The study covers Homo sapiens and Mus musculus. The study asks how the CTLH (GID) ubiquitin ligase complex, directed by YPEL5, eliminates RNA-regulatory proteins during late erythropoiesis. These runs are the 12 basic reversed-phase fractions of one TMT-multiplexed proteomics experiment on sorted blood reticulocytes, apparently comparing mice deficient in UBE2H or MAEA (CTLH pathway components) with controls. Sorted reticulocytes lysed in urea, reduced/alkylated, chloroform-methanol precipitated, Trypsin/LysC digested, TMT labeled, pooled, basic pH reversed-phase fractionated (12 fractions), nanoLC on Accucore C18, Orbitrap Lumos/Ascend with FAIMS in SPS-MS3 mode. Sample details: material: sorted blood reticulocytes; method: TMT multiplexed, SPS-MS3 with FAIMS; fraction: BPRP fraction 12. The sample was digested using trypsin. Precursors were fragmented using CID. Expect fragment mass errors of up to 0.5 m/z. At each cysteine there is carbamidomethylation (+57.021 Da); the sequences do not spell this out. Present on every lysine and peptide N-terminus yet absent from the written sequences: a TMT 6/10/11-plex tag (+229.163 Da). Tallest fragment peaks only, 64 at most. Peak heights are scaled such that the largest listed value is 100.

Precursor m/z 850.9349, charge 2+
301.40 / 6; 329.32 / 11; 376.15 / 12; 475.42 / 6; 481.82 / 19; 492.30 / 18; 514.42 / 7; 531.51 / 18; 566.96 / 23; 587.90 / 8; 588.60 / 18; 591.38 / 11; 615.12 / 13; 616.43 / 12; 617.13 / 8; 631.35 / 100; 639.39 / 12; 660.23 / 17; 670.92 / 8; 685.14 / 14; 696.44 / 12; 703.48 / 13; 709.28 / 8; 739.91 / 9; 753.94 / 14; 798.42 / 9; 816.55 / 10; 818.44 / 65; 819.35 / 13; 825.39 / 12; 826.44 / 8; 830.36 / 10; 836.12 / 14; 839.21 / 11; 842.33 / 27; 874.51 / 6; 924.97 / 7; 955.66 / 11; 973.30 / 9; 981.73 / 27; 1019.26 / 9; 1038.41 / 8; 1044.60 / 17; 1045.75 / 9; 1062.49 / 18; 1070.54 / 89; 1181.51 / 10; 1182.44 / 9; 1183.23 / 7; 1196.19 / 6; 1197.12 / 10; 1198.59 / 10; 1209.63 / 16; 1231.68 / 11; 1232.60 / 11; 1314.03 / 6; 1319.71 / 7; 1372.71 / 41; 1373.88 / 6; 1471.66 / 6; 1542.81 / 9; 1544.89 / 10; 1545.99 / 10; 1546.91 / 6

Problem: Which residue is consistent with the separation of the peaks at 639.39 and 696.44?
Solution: The difference is 57.05, which corresponds to glycine (G), residue mass 57.02.

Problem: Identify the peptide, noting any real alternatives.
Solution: VYFGMQDGSVNVR (prob. 99%)

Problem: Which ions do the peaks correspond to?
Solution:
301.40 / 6 [a(1)]; 329.32 / 11 [b(1)]; 376.15 / 12 [unknown]; 475.42 / 6 [unknown]; 481.82 / 19 [unknown]; 492.30 / 18 [b(2)]; 514.42 / 7 [unknown]; 531.51 / 18 [unknown]; 566.96 / 23 [unknown]; 587.90 / 8 [unknown]; 588.60 / 18 [unknown]; 591.38 / 11 [unknown]; 615.12 / 13 [unknown]; 616.43 / 12 [unknown]; 617.13 / 8 [unknown]; 631.35 / 100 [y(6)]; 639.39 / 12 [b(3)]; 660.23 / 17 [unknown]; 670.92 / 8 [unknown]; 685.14 / 14 [unknown]; 696.44 / 12 [b(4)]; 703.48 / 13 [unknown]; 709.28 / 8 [unknown]; 739.91 / 9 [unknown]; 753.94 / 14 [unknown]; 798.42 / 9 [unknown]; 816.55 / 10 [unknown]; 818.44 / 65 [unknown]; 819.35 / 13 [unknown]; 825.39 / 12 [unknown]; 826.44 / 8 [unknown]; 830.36 / 10 [unknown]; 836.12 / 14 [unknown]; 839.21 / 11 [unknown]; 842.33 / 27 [unknown]; 874.51 / 6 [y(8)]; 924.97 / 7 [unknown]; 955.66 / 11 [unknown]; 973.30 / 9 [unknown]; 981.73 / 27 [unknown]; 1019.26 / 9 [unknown]; 1038.41 / 8 [unknown]; 1044.60 / 17 [unknown]; 1045.75 / 9 [unknown]; 1062.49 / 18 [y(10)]; 1070.54 / 89 [b(7)]; 1181.51 / 10 [unknown]; 1182.44 / 9 [unknown]; 1183.23 / 7 [unknown]; 1196.19 / 6 [unknown]; 1197.12 / 10 [unknown]; 1198.59 / 10 [unknown]; 1209.63 / 16 [y(11)]; 1231.68 / 11 [unknown]; 1232.60 / 11 [unknown]; 1314.03 / 6 [unknown]; 1319.71 / 7 [unknown]; 1372.71 / 41 [y(12)]; 1373.88 / 6 [y(12) 13C]; 1471.66 / 6 [unknown]; 1542.81 / 9 [unknown]; 1544.89 / 10 [unknown]; 1545.99 / 10 [unknown]; 1546.91 / 6 [unknown]

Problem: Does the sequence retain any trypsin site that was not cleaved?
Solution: None were missed.

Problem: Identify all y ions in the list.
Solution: y6, y8, y10, y11 and y12.

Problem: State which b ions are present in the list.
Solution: b1, b2, b3, b4 and b7.